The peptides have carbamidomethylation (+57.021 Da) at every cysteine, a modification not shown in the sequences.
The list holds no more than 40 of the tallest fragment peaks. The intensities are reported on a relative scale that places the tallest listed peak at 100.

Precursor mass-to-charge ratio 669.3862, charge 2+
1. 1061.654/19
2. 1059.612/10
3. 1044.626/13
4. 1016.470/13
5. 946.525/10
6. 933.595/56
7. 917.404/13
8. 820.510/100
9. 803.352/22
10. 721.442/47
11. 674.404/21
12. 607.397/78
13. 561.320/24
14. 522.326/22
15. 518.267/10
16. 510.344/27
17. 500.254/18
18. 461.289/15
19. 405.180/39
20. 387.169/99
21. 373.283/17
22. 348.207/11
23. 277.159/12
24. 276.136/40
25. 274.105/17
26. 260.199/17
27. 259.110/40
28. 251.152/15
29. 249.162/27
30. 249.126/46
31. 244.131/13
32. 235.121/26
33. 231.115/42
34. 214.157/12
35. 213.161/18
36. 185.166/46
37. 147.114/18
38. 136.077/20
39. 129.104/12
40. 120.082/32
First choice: EFQIVNPHLLK
Certainty: secure, 99%
Competing matches: nothing close
Formula: C63H100N16O16
Monoisotopic mass: 1336.7503 Da
Error: +5.6 ppm
Share of listed intensity explained: 76%
Protein: Ribonucleoside-diphosphate reductase large subunit (RRM1, P23921)
Position in protein: 633-643
Observed mass: 1336.758 Da
Residues the ladder does not order: E1-F2
Fragment ions: 120.082 Imm-F; 129.104 y(1)-H2O+; 147.114 y(1)+; 185.166 int(IV-CO); 213.161 int(IV); 235.121 int(PH); 249.126 a(2)+; 251.152 int(HL); 259.110 b(2)-H2O+; 260.199 y(2)+; 276.136 int(FQ); 348.207 int(PHL); 373.283 y(3)+; 387.169 b(3)-H2O+; 405.180 b(3)+; 461.289 int(PHLL); 500.254 b(4)-H2O+; 510.344 y(4)+; 518.267 b(4)+; 607.397 y(5)+; 721.442 y(6)+; 820.510 y(7)+; 933.595 y(8)+; 1044.626 y(9)-NH3+; 1061.654 y(9)+

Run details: Origin (species): Homo sapiens. Peptides were fragmented with HCD.